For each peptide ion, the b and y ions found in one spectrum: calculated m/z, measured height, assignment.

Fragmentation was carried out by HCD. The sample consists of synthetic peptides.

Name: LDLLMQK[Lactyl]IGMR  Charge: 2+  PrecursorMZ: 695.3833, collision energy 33
(175.119, 1584) = y(1)
(229.118, 3008) = b(2)
(306.159, 426) = y(2)
(342.202, 4770) = b(3)
(363.181, 2866) = y(3)
(455.286, 480) = b(4)
(468.244, 421) = y(7) 2+
(476.265, 2158) = y(4)
(676.381, 2512) = y(5)
(804.440, 4960) = y(6)
(935.480, 9999) = y(7)
(1048.564, 4550) = y(8)
(1161.648, 1523) = y(9)
(1276.675, 1249) = y(10)

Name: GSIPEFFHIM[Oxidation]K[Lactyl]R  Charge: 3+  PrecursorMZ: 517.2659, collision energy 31
(145.061, 792) = b(2)
(175.119, 4558) = y(1)
(258.145, 330) = b(3)
(375.235, 440) = y(2)
(386.710, 258) = y(5) 2+
(460.245, 868) = y(6) 2+
(522.270, 911) = y(3)
(533.779, 558) = y(7) 2+
(598.300, 854) = y(8) 2+
(631.309, 133) = b(6)
(635.354, 2049) = y(4)
(646.826, 9999) = y(9) 2+
(772.413, 1943) = y(5)
(919.482, 765) = y(6)
(1028.520, 117) = b(9)
(1066.550, 473) = y(7)
(1195.593, 37) = y(8)

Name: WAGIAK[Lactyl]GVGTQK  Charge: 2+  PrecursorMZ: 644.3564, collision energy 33
(147.113, 2981) = y(1)
(258.124, 4482) = b(2)
(275.171, 1278) = y(2)
(315.145, 5434) = b(3)
(376.219, 1235) = y(3)
(395.227, 244) = y(7) 2+
(428.229, 155) = b(4)
(430.745, 434) = y(8) 2+
(433.241, 4189) = y(4)
(499.266, 244) = b(5)
(532.309, 1350) = y(5)
(589.330, 6967) = y(6)
(699.382, 279) = b(6)
(789.446, 4558) = y(7)
(855.472, 395) = b(8)
(860.484, 9999) = y(8)
(973.568, 1910) = y(9)
(1030.589, 9838) = y(10)
(1101.626, 4877) = y(11)

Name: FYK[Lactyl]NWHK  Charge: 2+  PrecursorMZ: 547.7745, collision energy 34
(147.113, 2237) = y(1)
(284.172, 3759) = y(2)
(311.139, 853) = b(2)
(313.153, 190) = b(4) 2+
(392.709, 815) = y(5) 2+
(470.251, 1609) = y(3)
(474.240, 2883) = y(6) 2+
(511.255, 1200) = b(3)
(584.294, 3586) = y(4)
(625.298, 223) = b(4)
(784.410, 9999) = y(5)
(947.473, 3828) = y(6)

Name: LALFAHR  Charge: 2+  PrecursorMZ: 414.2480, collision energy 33
(175.119, 8227) = y(1)
(185.128, 4953) = b(2)
(265.645, 902) = y(4) 2+
(298.213, 323) = b(3)
(312.178, 1482) = y(2)
(322.187, 6230) = y(5) 2+
(383.215, 5605) = y(3)
(530.283, 9999) = y(4)
(643.367, 7416) = y(5)
(714.405, 5209) = y(6)

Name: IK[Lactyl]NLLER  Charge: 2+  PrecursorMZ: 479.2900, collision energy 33
(175.119, 2023) = y(1)
(304.162, 658) = y(2)
(314.207, 1294) = b(2)
(417.246, 1258) = y(3)
(422.748, 435) = y(6) 2+
(428.250, 942) = b(3)
(530.330, 1581) = y(4)
(541.334, 169) = b(4)
(644.373, 9999) = y(5)
(844.489, 7260) = y(6)

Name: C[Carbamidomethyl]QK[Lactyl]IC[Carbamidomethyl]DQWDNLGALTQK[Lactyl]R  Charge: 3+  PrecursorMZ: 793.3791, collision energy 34
(175.119, 1888) = y(1)
(359.216, 197) = y(5) 2+
(375.235, 839) = y(2)
(503.294, 1463) = y(3)
(604.341, 3408) = y(4)
(717.425, 3005) = y(5)
(788.462, 1759) = y(6)
(845.484, 9999) = y(7)
(958.568, 1443) = y(8)
(1072.611, 1500) = y(9)
(1187.638, 1299) = y(10)